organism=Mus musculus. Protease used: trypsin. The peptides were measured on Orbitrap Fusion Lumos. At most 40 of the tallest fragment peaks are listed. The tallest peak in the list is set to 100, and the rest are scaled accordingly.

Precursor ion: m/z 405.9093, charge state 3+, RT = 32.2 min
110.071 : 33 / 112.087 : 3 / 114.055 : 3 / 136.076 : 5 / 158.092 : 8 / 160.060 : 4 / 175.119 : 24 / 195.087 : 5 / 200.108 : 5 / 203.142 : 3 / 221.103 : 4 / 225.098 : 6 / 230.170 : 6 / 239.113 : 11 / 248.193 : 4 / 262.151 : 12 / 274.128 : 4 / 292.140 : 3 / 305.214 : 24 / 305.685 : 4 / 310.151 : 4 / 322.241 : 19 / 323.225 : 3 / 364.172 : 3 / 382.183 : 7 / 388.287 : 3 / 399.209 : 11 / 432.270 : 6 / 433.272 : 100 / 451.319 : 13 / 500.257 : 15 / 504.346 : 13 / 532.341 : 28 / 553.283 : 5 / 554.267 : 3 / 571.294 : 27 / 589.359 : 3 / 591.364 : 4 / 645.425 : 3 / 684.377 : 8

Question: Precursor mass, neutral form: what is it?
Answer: That works out to 1214.706 Da: (m/z − 1.00728) × 3.

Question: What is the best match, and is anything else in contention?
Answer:
1. [TMTpro]-QVLATHSR: secure

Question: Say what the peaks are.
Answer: {"110.071": "imm. H", "112.087": "imm. R-NH3", "158.092": "y1-NH3", "175.119": "y1", "200.108": "y3^2", "221.103": "int. TH-H2O", "225.098": "int. HS", "239.113": "int. TH", "262.151": "y2", "292.140": "int. ATH-H2O", "305.214": "intact tag", "310.151": "int. ATH", "382.183": "y3-NH3", "399.209": "y3", "433.272": "b1", "500.257": "y4", "504.346": "a2", "532.341": "b2", "553.283": "y5-H2O", "554.267": "y5-NH3", "571.294": "y5", "645.425": "b3", "684.377": "y6"}

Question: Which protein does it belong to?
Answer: Mitochondrial-processing peptidase subunit alpha (Pmpca, Q9DC61), residues 451 to 458.

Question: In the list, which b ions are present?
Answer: b1, b2 and b3.

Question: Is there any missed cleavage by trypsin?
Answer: It has none.

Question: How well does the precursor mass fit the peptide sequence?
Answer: That is an error of +0.4 ppm, since the calculated m/z is 405.9091.